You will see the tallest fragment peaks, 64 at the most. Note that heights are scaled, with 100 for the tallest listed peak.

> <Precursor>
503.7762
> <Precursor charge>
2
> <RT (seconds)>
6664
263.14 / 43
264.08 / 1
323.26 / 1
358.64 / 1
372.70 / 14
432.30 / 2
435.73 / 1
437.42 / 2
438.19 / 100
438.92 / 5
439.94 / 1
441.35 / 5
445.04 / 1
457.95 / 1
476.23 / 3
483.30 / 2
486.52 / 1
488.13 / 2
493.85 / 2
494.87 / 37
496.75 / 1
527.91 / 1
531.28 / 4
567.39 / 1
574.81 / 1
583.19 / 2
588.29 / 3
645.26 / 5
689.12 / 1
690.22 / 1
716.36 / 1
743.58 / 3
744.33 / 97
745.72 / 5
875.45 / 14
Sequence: [TMT6plex]-SDVGGVML, very high, 99%
Modifications: a TMT 6/10/11-plex tag on the N-terminus; Chemical formula: C40[13C]4H76N9[15N]O14S; Bond coverage: 5 of 7; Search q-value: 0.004; Protein: Acetyl-CoA synthetase (PAPYR_6378, A0ABQ8UIG0); Organism: Paratrimastix pyriformis; Observed mass: 1005.538 Da; Cleavage: one end was not made by the enzyme; Residues whose order the peaks leave open: S1-V3
Fragment ions: 263.14: y_2, 476.23: y_5, 494.87: parent-H2O++, 531.28: b_3, 588.29: b_4, 645.26: b_5, 744.33: b_6, 875.45: b_7

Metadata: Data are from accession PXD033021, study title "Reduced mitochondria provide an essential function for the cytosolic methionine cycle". The sample was obtained from Paratrimastix pyriformis. The sample: material: cells; tmt channels: differential centrifugation subcellular fractions (LOPIT). Protein digestion was performed with trypsin. The peptide ions were fragmented by CID; the mass spectrometer was Orbitrap Fusion. Fragments were measured at unit resolution, so match them within 0.5 m/z.